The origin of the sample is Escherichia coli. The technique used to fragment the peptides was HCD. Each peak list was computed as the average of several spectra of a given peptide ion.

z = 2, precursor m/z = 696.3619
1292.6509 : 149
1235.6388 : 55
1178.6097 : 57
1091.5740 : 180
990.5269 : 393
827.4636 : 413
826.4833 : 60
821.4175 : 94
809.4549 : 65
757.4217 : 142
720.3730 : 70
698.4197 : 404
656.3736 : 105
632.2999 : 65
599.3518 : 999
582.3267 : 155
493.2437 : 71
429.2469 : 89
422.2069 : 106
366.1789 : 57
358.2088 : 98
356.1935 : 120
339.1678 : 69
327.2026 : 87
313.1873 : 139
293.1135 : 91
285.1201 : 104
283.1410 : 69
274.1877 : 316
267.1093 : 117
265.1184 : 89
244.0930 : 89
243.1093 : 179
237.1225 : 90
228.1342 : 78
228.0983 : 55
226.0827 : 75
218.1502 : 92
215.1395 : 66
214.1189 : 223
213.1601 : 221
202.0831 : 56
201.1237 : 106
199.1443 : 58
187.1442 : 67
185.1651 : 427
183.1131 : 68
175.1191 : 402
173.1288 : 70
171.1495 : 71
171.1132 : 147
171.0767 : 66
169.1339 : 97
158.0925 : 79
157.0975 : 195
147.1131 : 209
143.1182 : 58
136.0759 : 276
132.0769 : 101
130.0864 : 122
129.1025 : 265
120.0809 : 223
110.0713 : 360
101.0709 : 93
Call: VGGSTYQ(deam)VPVEVR, probability 99%
Modified residues: deamidation on Q7
Chemical formula: C61H98N16O21
Calculated mass: 1390.7092 Da
Share of listed intensity explained: 51%
Bond coverage: 10 of 12
Fragment assignments: {"175.1191": "y1+ +R", "274.1877": "y2+ +V", "599.3518": "y5+ +PVE", "698.4197": "y6+ +V", "827.4636": "y7+ +Q(deam)", "990.5269": "y8+ +Y", "1091.5740": "y9+ +T", "1178.6097": "y10+ +S", "1235.6388": "y11+ +G", "1292.6509": "y12+ +G", "157.0975": "b2+ +VG", "214.1189": "b3+ +G", "158.0925": "y1-NH3+", "582.3267": "y5-NH3+", "809.4549": "y7-H2O+", "283.1410": "b4-H2O+", "129.1025": "a2+", "202.0831": "internal-GGS", "237.1225": "internal-TY-CO", "265.1184": "internal-TY", "293.1135": "internal-YQ(deam)", "136.0759": "imm. Y"}